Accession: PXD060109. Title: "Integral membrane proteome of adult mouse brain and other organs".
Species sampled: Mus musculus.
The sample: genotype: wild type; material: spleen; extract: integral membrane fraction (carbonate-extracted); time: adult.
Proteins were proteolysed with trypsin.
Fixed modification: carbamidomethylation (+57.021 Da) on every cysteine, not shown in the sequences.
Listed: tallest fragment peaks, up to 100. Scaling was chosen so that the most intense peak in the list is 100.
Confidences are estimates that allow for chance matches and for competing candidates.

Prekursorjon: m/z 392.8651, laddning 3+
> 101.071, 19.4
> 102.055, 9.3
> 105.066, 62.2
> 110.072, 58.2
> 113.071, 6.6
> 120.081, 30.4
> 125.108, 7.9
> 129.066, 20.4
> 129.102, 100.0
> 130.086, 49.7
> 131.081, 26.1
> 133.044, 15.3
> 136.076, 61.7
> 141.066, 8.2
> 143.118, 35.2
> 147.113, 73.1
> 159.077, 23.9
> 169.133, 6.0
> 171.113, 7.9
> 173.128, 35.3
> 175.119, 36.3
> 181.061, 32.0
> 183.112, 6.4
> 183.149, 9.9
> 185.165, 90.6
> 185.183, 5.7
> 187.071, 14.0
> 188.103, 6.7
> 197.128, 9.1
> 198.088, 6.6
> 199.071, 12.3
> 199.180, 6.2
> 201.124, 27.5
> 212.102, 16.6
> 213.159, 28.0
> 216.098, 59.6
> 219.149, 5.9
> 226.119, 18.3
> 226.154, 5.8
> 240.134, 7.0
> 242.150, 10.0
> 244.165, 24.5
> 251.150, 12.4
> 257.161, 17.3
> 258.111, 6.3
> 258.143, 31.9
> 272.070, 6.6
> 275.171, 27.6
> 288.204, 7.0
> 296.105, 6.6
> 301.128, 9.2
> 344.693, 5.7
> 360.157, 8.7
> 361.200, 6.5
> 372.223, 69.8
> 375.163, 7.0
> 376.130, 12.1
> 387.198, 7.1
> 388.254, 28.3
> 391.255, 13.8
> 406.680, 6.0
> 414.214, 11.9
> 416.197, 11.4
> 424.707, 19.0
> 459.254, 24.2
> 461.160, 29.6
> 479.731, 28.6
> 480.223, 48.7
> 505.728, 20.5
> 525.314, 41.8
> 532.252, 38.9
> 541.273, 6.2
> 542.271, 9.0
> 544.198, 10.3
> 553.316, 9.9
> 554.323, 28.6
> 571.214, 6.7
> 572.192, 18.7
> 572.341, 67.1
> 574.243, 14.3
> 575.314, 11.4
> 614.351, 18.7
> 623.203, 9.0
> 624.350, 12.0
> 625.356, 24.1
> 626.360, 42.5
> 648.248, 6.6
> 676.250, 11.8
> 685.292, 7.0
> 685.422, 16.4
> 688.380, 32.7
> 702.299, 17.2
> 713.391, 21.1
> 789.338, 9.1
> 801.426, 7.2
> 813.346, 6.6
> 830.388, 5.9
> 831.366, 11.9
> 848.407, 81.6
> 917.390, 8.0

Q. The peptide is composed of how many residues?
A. Its length is 9 residues.

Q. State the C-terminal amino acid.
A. Lysine, symbol K.

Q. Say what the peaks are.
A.
ion	m/z
y(1) +K	147.113
y(2) +Q	275.171
y(3) +L	388.254
y(4) +H	525.314
y(5) +Y	688.380
y(5)^2	344.693
y(6) +C	848.407
y(6)^2	424.707
y(8)^2 +SQ	532.252
b(2) +LS	201.124
b(6)	789.338
y(1)-H2O	129.102
y(1)-NH3	130.086
y(2)-H2O	257.161
y(2)-NH3	258.143
y(6)-NH3^2	416.197
y(7)-NH3^2	480.223
b(2)-H2O	183.112
a(2)	173.128
internal-SQC	376.130
internal-YHL	414.214
internal-CYH	461.160
internal-YHLQ	542.271
internal-CYHL	574.243
imm Q	101.071
imm H	110.072
imm C(cam)	133.044
imm Y	136.076

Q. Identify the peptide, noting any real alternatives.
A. {"LSQCYHLQK": "99%"}